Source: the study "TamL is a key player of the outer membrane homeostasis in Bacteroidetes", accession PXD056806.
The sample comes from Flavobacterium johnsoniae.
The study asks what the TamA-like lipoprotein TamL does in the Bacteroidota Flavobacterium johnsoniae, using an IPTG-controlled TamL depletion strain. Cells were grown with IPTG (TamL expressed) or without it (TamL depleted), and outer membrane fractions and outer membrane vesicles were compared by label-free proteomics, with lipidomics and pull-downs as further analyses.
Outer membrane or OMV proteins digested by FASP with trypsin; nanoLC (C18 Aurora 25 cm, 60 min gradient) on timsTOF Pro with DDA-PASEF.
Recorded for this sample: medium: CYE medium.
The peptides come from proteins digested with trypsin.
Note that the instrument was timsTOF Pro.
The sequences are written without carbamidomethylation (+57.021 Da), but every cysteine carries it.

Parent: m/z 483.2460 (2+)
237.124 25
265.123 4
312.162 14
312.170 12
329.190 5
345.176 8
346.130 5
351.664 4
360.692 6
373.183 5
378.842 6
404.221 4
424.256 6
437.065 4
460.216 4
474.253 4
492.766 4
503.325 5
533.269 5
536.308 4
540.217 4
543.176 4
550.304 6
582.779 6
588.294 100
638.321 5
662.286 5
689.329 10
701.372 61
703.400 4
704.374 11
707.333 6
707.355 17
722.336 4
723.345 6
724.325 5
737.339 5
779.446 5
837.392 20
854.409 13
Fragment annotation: 329.190 y3 +PGR | 588.294 y6 +GAM | 701.372 y7 +I | 265.123 b2 +TY | 312.170 y3-NH3 | 237.124 a2
Suggested sequence: TYIGAMPGR - high, 90%
PTMs: none
Error: -2.7 ppm
Bond coverage: 3 of 8
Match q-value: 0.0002
Protein: Lon protease (lon, A5FG89)
Protein's organism: Flavobacterium johnsoniae
Neutral mass: 964.477 Da
Residues the ladder does not order: T1-Y2, G4-M6, P7-R9